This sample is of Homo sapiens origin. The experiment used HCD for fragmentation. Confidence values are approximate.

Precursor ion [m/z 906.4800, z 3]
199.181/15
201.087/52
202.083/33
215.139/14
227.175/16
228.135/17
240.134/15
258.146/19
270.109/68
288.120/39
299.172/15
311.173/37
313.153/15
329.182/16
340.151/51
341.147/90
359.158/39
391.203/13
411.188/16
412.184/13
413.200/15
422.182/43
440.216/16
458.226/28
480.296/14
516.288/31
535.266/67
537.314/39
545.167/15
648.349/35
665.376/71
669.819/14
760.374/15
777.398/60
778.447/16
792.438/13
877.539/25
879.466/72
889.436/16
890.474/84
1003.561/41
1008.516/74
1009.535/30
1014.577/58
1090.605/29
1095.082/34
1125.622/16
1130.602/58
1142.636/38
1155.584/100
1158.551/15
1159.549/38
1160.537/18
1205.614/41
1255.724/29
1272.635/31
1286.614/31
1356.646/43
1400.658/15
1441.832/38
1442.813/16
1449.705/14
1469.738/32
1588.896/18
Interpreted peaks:
480.296  y4
537.314  y5 +G
665.376  y7 +GA
778.447  y8 +L
877.539  y9 +V
1014.577  y10 +H
1142.636  y11 +Q
1255.724  y12 +L
1441.832  y14 +SV
1588.896  y15 +F
1095.082  y22++
1130.602  y23++ +A
201.087  b2 +AE
288.120  b3 +S
359.158  b4 +A
458.226  b5 +V
648.349  y7-NH3
1125.622  y11-NH3
270.109  b3-H2O
341.147  b4-H2O
440.216  b5-H2O
228.135  int. VAG
240.134  int. SAV-H2O
258.146  int. SAV
299.172  int. AVAG
329.182  int. SAVA
Candidates:
#1 AESAVAGSAEANAFSVLQHVLGAGPHVK - fairly high, 90%
Mods: none; Calculated monoisotopic mass: 2716.3933 Da; Precursor error: +9.2 ppm; Matched intensity: 42%; Backbone bonds with an ion: 15 of 27; Source protein: Cytochrome b-c1 complex subunit 2, mitochondrial (UQCRC2, P22695); Residues: 273-300; Species: Homo sapiens; Observed mass: 2716.418 Da; Order taken from the database: A1-E2, G7-A13, S15-V16, G22-A23, P25-K28